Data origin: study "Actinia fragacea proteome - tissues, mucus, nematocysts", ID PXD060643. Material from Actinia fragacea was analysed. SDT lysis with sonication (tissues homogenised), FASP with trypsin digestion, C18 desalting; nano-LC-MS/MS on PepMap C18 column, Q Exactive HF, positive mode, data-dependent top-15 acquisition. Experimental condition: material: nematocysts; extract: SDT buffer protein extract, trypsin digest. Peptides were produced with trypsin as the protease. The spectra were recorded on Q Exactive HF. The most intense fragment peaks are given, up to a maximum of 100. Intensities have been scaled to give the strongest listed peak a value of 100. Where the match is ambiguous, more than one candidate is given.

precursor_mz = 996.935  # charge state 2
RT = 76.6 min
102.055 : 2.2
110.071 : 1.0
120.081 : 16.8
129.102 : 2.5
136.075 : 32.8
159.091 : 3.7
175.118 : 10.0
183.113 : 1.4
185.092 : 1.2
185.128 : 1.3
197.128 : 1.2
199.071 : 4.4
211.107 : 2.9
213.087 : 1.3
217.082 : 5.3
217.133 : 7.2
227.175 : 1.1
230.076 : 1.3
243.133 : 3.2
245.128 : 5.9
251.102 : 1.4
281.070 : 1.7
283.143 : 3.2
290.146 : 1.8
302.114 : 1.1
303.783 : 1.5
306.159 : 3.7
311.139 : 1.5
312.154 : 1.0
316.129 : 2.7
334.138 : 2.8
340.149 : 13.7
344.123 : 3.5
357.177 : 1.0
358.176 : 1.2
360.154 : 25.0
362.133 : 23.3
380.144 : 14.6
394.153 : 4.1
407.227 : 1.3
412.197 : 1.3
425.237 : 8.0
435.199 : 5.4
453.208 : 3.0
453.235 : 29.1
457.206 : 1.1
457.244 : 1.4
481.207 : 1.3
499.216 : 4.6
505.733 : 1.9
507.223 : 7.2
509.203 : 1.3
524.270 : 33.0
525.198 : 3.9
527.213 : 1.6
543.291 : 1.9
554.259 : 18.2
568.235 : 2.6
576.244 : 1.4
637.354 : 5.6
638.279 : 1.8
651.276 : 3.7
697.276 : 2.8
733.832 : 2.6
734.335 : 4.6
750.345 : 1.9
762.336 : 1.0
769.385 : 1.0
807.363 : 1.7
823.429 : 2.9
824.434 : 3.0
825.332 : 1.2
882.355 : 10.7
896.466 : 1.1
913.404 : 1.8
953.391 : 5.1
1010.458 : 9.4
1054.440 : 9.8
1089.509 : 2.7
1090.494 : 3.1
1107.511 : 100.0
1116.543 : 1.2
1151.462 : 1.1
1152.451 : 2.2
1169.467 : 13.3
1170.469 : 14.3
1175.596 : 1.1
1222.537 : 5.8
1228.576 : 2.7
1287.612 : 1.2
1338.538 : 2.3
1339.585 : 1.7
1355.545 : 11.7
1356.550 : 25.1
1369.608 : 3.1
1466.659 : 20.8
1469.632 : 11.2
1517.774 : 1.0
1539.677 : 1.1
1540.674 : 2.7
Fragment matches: -
Sequences that fit: not identified
Precursor neutral mass: 1991.855 Da